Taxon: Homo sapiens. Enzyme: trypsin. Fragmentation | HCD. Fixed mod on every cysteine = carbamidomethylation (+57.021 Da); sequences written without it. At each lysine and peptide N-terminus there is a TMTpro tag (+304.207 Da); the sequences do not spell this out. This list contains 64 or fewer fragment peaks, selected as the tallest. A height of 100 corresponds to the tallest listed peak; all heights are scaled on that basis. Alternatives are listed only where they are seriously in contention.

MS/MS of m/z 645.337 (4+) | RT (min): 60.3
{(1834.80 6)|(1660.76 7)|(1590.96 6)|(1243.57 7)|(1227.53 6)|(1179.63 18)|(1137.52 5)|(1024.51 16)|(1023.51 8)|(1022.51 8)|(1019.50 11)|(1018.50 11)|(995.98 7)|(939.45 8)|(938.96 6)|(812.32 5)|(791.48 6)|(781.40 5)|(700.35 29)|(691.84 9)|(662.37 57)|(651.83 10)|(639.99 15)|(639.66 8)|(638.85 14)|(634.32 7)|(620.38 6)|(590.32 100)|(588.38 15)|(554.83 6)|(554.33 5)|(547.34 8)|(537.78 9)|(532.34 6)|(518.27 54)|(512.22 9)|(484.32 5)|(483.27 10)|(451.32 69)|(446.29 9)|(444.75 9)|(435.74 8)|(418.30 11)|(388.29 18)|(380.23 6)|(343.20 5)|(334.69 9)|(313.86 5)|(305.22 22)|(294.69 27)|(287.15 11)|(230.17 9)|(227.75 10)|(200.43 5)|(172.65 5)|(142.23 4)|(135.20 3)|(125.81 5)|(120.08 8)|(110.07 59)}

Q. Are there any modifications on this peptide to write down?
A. The answer is no.

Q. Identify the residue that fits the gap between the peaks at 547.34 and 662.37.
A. They sit 115.03 apart, and that matches aspartate (D) (residue mass 115.03).

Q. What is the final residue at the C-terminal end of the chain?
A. K, that is, lysine.

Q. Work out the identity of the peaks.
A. 110.07 [imm H] | 120.08 [imm F] | 294.69 [y2^2] | 305.22 [whole tag] | 343.20 [y3-NH3^2] | 380.23 [y4^2] | 418.30 [b1] | 435.74 [y5-H2O^2] | 444.75 [y5^2] | 451.32 [y1] | 483.27 [b5^2] | 512.22 [internal-PPMGE] | 518.27 [internal-DFRV] | 537.78 [y7^2] | 547.34 [b2] | 588.38 [y2] | 590.32 [b7^2] | 638.85 [b8^2] | 639.66 [y14^3] | 639.99 [y14^3 iso1] | 651.83 [y9^2] | 662.37 [b3] | 691.84 [y10-NH3^2] | 700.35 [y10^2] | 781.40 [b11^2] | 938.96 [b14^2] | 939.45 [b14^2 iso1] | 995.98 [b15^2] | 1179.63 [b7]

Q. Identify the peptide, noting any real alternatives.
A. LEDFRVDPPMGEEGNHK
Match confidence: secure, 99%
Could also be: none found